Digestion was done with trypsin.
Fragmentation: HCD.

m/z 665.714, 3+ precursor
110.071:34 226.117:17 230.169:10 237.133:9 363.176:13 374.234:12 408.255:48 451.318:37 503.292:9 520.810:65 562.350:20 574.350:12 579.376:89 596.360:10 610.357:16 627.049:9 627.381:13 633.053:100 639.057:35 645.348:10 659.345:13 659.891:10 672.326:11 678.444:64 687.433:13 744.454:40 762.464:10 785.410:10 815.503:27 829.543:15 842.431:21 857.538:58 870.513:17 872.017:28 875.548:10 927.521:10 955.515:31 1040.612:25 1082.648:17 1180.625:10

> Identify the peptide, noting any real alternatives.
[+304.2071]-S[+79.9663]TVLGLPQHVQK[+304.2071] (confidence 98%)

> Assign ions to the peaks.
imm(H) 110.07; internal-PQ 226.12; internal-HV 237.13; internal-PQH 363.18; y4^2 408.26; y1 451.32; y6^2 520.81; y2-NH3 562.35; b3-H3PO4 574.35; y2 579.38; b9-H3PO4^2 610.36; precursor-H3PO4^3 633.05; b9^2 659.35; b10-H3PO4^2 659.89; b3 672.33; y3 678.44; b4-H3PO4 687.43; b5-H3PO4 744.45; y11^2 762.46; b4 785.41; y4 815.50; b5 842.43; b6-H3PO4 857.54; a6 927.52; b6 955.52; y6 1040.61; b8-H3PO4 1082.65; b8 1180.63

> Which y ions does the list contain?
y1, y2, y3, y4, y6 and y11.